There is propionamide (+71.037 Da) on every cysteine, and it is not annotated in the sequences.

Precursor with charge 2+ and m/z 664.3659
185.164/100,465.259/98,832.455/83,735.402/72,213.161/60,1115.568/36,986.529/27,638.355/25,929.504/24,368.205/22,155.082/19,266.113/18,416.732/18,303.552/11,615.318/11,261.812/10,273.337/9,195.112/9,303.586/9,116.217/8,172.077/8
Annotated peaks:
- 155.082: int. GP
- 185.164: a2
- 195.112: int. PP
- 213.161: b2
- 368.205: y7++
- 416.732: y8++
- 465.259: y9++
- 638.355: y6
- 735.402: y7
- 832.455: y8
- 929.504: y9
- 986.529: y10
- 1115.568: y11
Hits:
  LVEGPPPPPEAPK 99%
Modifications: none; Chemical formula: C62H98N14O18; Monoisotopic mass: 1326.7184 Da; Intensity explained: 88%; Bond coverage: 6 of 12; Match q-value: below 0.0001; Protein's organism: Bos taurus; Observed mass: 1326.717 Da; Order taken from the database: L1-V2, P8-K13

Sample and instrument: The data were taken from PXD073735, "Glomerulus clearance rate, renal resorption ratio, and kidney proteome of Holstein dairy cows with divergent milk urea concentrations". This sample is of Bos taurus origin. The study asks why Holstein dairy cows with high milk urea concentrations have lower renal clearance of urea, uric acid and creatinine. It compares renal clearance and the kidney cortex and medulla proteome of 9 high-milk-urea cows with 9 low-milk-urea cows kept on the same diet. Conditions of this sample: strain: German Holstein; material: kidney cortex and medulla; medium: total mixed ration, 15% crude protein. Protein digestion was performed with trypsin. Measurements were performed with Q Exactive HF as the instrument.